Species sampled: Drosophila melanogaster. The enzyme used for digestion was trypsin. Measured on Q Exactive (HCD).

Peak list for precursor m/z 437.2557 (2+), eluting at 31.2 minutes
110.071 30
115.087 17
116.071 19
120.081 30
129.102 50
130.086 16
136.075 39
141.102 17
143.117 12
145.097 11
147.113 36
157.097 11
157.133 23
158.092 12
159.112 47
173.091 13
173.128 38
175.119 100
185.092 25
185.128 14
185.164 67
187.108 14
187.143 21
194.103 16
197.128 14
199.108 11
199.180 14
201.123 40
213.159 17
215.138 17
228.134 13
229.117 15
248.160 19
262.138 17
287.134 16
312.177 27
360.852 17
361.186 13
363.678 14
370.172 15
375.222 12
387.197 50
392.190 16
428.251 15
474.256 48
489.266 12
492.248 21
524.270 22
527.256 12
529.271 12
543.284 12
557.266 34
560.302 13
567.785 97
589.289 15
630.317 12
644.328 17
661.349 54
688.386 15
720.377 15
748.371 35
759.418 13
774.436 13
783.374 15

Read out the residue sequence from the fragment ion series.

The precursor appears at m/z 437.2557 with charge 2+; its neutral mass is 872.497 Da.

Starting from water plus a proton (19.018), the y series reads from the C-terminus:
y1 147.113: +128.095 = K
y2 262.138: +115.025 = D
y3 375.222: +113.084 = L/I
y4 489.266: +114.044 = N
y5 560.302: +71.036 = A
y6 661.349: +101.047 = T
y7 774.436: +113.087 = L/I
Last y ion to MH+: 99.07 = V

The sequence assigned to this spectrum is VLTANLDK, and its computed mass is 872.497 Da. Caveat: nothing in these steps tells L from I.

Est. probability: 0.99
Peak assignments: [(129.102, "y_1-H2O"), (130.086, "y_1-NH3"), (147.113, "y_1"), (185.164, "a_2"), (213.159, "b_2"), (262.138, "y_2"), (375.222, "y_3"), (428.251, "precursor-H2O^2"), (489.266, "y_4"), (560.302, "y_5"), (644.328, "y_6-NH3"), (661.349, "y_6"), (774.436, "y_7")]